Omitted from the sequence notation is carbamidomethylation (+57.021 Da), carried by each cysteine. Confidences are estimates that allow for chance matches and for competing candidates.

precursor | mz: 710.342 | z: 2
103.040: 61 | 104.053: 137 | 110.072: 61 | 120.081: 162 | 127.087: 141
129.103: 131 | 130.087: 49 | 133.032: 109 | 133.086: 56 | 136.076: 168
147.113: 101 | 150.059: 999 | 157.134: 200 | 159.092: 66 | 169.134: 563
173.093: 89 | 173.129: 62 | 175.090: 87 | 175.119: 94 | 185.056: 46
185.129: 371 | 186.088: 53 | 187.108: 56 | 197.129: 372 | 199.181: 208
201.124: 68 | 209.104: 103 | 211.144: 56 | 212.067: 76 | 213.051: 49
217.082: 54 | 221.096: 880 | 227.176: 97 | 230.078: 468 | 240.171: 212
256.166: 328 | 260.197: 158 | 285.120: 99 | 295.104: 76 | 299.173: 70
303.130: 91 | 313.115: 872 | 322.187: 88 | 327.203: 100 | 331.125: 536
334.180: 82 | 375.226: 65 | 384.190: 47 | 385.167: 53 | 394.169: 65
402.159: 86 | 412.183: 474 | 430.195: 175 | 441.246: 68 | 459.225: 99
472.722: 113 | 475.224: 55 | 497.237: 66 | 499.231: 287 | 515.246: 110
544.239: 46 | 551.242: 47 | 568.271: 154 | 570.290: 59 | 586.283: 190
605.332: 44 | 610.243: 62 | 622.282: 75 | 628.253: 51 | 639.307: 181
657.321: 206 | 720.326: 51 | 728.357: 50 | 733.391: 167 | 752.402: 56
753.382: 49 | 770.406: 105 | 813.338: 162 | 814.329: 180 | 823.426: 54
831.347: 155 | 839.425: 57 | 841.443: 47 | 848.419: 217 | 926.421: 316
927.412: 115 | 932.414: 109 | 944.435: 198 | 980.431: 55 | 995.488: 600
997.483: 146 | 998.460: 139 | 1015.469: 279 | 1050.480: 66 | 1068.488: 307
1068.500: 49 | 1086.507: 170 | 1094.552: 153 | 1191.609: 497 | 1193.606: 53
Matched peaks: y1+ 150.06 | y2+ 221.10 | y3+ 334.18 | b2+ 230.08 | b3+ 331.13 | b4+ 430.20 | b8+ 831.35 | b9+ 944.44 | b10+ 1015.47 | b11+ 1086.51 | b2-H2O+ 212.07 | b2-NH3+ 213.05 | b3-H2O+ 313.12 | b4-H2O+ 412.18 | b6-H2O+ 628.25 | b8-H2O+ 813.34 | b8-NH3+ 814.33 | b9-H2O+ 926.42 | b9-NH3+ 927.41 | b11-H2O+ 1068.50 | a3+ 303.13 | internal-IA-CO 157.13 | internal-TV-CO 173.13 | internal-IA 185.13 | internal-GQ 186.09 | internal-VS 187.11 | internal-TV 201.12 | internal-SE 217.08 | internal-IAA 256.17 | internal-GQI 299.17 | internal-AALA 327.20 | Imm-M 104.05
Rank 1: DNTVSEGQIAALAM, confident
PTMs: none; Formula: C58H98N16O23S; Calculated monoisotopic mass: 1418.6711 Da; Share of listed intensity explained: 48%; From protein: Thymidine phosphorylase (deoA, A0A156Q694); Position in protein: 35-48; Protein's organism: Enterobacter cloacae; Residues whose order the peaks leave open: D1-N2, S5-Q8

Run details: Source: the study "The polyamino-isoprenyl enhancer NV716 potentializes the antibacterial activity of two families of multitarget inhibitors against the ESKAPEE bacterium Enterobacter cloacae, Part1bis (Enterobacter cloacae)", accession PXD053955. Sample source (organism): Enterobacter cloacae. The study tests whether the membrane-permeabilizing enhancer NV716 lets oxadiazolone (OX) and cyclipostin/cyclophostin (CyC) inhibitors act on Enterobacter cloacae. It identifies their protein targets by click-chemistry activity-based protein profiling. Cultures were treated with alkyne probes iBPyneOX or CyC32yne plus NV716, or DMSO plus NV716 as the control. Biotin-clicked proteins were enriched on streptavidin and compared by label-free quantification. Sample details: strain: ATCC 23355; material: cell lysate; extract: streptavidin enrichment of click-labelled proteins. The protease here was trypsin. MS used: Q Exactive Plus. The peak lists were processed by MaxQuant, which moves fragments of known charge to their 1+ m/z.